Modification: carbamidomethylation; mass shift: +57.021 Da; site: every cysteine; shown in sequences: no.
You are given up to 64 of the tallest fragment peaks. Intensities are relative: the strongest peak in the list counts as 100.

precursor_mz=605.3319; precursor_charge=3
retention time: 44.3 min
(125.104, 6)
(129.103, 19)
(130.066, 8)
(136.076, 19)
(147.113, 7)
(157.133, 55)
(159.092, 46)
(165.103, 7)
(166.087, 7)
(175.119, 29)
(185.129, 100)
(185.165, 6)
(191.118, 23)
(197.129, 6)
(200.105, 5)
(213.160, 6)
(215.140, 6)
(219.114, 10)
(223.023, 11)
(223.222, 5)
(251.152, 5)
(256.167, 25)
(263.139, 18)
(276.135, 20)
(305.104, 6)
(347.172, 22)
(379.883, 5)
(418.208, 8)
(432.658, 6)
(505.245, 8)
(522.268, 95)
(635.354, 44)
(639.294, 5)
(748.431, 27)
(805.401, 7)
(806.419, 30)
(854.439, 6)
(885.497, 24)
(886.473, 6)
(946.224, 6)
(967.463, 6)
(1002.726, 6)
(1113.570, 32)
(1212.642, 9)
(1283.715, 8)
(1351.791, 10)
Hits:
#1 LAAFQAVNNHLLPSYR	0.99
Formula: C83H128N24O22
Error: +5.7 ppm
Intensity explained: 68%
Protein: Ribose-5-phosphate isomerase (SMACR_12866, A0A8S8ZPQ9)
Observed mass: 1812.974 Da
Residues the ladder does not order: L1-A2, F4-A6, V7-N9, P13-Y15
Peak labels:
(125.104, 6) (?)
(129.103, 19) (?)
(130.066, 8) (?)
(136.076, 19) (imm. Y)
(147.113, 7) (?)
(157.133, 55) (a2)
(159.092, 46) (?)
(165.103, 7) (?)
(166.087, 7) (?)
(175.119, 29) (y1)
(185.129, 100) (b2)
(185.165, 6) (?)
(191.118, 23) (int AF-CO)
(197.129, 6) (?)
(200.105, 5) (int QA)
(213.160, 6) (?)
(215.140, 6) (?)
(219.114, 10) (int AF)
(223.023, 11) (?)
(223.222, 5) (?)
(251.152, 5) (int HL)
(256.167, 25) (b3)
(263.139, 18) (?)
(276.135, 20) (int FQ)
(305.104, 6) (?)
(347.172, 22) (int AFQ)
(379.883, 5) (?)
(418.208, 8) (int AAFQ)
(432.658, 6) (?)
(505.245, 8) (y4-NH3)
(522.268, 95) (y4)
(635.354, 44) (y5)
(639.294, 5) (?)
(748.431, 27) (y6)
(805.401, 7) (?)
(806.419, 30) (y14-H2O++)
(854.439, 6) (?)
(885.497, 24) (y7)
(886.473, 6) (?)
(946.224, 6) (?)
(967.463, 6) (?)
(1002.726, 6) (?)
(1113.570, 32) (?)
(1212.642, 9) (y10)
(1283.715, 8) (?)
(1351.791, 10) (?)

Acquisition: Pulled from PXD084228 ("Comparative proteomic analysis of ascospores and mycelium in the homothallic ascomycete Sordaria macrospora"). The biological source of the sample is Sordaria macrospora. Mycelium (liquid SWG, 4 days) or ascospores (solid SWG, 9-12 days) ground in liquid nitrogen, lysed; 12% SDS-PAGE lanes cut into 6 slices, in-gel digestion, C18 STAGE tips; nanoLC C18 on Q Exactive HF, data-dependent top-10 HCD. Sample details: genotype: wild type; medium: SWG medium. The peptides come from proteins digested with trypsin. Instrument: Q Exactive HF (fragmentation by HCD).